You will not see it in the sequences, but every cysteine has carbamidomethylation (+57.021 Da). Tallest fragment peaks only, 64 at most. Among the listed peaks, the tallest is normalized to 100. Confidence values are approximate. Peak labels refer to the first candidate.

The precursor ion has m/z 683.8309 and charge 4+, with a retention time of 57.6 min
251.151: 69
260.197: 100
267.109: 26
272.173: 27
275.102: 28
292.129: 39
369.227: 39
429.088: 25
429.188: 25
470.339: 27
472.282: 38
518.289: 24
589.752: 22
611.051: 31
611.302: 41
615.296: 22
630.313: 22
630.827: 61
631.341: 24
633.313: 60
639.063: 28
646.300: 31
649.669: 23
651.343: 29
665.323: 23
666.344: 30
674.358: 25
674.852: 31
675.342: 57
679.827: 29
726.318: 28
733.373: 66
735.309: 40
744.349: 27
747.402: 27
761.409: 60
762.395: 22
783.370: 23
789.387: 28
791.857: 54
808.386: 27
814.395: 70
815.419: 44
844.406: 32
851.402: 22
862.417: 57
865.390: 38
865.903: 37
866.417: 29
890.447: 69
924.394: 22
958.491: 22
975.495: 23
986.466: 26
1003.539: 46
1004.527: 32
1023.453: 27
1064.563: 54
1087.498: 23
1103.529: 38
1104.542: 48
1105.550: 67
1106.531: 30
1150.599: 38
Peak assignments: y2 +IK = 260.197; y4 +EE = 518.289; y5 +D = 633.313; y6 +K = 761.409; y7 +E = 890.447; y8 +L = 1003.539; y9 +F = 1150.599; y13^2 = 815.419; y16^2 +NAT = 958.491; y20^3 = 814.395; y20^4 = 611.051; b2 +YQ = 292.129; b3 +H = 429.188; b12^2 = 735.309; b13^2 +L = 791.857; b14^2 +F = 865.390; b16^2 +LE = 986.466; y5-H2O = 615.296; b2-NH3 = 275.102; b12-H2O^2 = 726.318; y20^4 isotope = 611.302
Peptide matches:
- YQHEQMNATHTQLFLEKDEEIK | 99%
PTMs: none | Calculated monoisotopic mass: 2731.2912 Da | Organism: Homo sapiens | Observed mass: 2731.294 Da

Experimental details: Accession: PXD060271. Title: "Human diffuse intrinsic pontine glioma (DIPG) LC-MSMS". The sample originates from Homo sapiens. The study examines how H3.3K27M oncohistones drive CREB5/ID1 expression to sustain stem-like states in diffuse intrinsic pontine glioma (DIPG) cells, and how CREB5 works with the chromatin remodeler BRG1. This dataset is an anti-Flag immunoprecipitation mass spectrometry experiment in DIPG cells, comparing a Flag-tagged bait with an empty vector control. Sample details: material: cells; extract: anti-Flag immunoprecipitation. Peptides were generated by digestion with trypsin. Fragmentation was carried out by HCD, with Q Exactive HF as the instrument.